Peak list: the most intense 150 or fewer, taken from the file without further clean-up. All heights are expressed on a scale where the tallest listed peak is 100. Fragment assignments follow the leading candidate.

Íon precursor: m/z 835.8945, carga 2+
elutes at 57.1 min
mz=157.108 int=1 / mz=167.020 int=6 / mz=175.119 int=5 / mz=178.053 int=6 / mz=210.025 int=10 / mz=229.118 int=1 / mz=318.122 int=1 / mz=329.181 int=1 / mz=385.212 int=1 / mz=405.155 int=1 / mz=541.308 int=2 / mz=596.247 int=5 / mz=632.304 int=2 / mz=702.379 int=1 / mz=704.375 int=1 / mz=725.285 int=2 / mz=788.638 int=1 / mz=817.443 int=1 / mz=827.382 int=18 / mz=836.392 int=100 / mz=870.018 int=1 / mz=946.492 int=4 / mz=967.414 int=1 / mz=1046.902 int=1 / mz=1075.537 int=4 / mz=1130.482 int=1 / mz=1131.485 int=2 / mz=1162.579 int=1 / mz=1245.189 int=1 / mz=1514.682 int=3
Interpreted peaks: 175.12 y(1) | 596.25 y(5) | 725.29 y(6) | 967.41 y(8) | 1130.48 y(9) | 1514.68 y(13) | 541.31 b(5) | 704.38 b(6) | 817.44 b(7) | 946.49 b(8) | 1075.54 b(9) | 1162.58 b(10) | 157.11 y(1)-H2O | 318.12 y(2)-NH3 | 405.16 y(3)-NH3 | 827.38 precursor-NH3++ | 1131.49 y(9) isotope
Candidate: RALAEYLEESSSC[+57.0215]R
Estimated confidence: 99%
Mods: carbamidomethylation on C13; Formula: C68H111N21O26S; Matched intensity: 29%; Backbone bonds with an ion: 8 of 13; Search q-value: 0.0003; Organism: Salmo salar; Order taken from the database: A2-E5, S11-C13

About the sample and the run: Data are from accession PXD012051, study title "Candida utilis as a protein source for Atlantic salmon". Organism of origin: Salmo salar. Conditions of this sample: material: blood plasma. The enzyme used for digestion was trypsin. Tandem mass spectra were obtained on Q Exactive.